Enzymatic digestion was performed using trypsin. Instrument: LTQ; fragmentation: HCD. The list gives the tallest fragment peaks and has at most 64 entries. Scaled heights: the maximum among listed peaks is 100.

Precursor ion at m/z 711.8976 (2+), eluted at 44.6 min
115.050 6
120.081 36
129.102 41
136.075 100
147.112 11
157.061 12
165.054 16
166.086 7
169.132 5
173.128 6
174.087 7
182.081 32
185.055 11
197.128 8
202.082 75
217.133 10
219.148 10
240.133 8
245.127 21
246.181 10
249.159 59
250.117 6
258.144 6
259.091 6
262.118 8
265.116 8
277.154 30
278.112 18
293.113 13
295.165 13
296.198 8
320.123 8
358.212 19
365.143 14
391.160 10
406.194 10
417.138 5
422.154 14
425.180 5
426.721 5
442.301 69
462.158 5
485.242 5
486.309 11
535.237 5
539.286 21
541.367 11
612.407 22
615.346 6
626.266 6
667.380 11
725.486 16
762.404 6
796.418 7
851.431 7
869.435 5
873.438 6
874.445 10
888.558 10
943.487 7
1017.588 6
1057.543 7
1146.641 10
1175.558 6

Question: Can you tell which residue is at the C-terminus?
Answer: K, lysine.

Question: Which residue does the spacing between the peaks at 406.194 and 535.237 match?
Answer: The difference is 129.043, which corresponds to glutamate (E), residue mass 129.043.

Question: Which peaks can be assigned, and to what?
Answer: 147.112 y1; 246.181 y2; 442.301 y4; 541.367 y5; 612.407 y6; 725.486 y7; 888.558 y8; 1017.588 y9; 1146.641 y10; 277.154 b2; 406.194 b3; 535.237 b4; 129.102 y1-H2O; 249.159 a2; 296.198 int. VPV; 422.154 int. YEE; 136.075 imm Y

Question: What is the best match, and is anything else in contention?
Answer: IYEEYLAVPVVK
Certainty: confident, 99%

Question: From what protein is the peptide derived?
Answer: Proline--tRNA ligase, cytoplasmic (At3g62120, Q9M1R2), residues 229 to 240 (not unique: other genes encoding it, 3).

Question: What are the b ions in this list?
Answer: b2, b3 and b4.

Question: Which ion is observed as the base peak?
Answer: m/z 136.075 represents imm Y, namely the immonium ion of tyrosine.

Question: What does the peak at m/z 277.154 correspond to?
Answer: The peak at m/z 277.154 comes from b2, that is, the first 2 residues (IY), charge 1+.